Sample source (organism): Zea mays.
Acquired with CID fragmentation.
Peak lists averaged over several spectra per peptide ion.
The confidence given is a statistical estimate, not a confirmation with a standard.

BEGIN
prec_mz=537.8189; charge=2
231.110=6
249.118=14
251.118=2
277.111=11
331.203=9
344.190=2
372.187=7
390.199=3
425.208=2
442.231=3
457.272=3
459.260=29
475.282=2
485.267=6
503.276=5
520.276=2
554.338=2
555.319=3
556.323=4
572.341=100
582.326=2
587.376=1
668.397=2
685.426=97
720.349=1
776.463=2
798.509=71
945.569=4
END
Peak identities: 331.203 is y(3), 459.260 is y(4), 572.341 is y(5), 685.426 is y(6), 798.509 is y(7), 945.569 is y(8), 277.111 is b(2), 390.199 is b(3), 503.276 is b(4), 442.231 is y(4)-NH3, 555.319 is y(5)-NH3, 668.397 is y(6)-NH3, 372.187 is b(3)-H2O, 485.267 is b(4)-H2O, 249.118 is a(2), 475.282 is a(4)
What it could be:
  EFLLLQGVR: 0.99
Modifications: none
Explained intensity: 93%
Order not fixed by the main ion series: G7-R9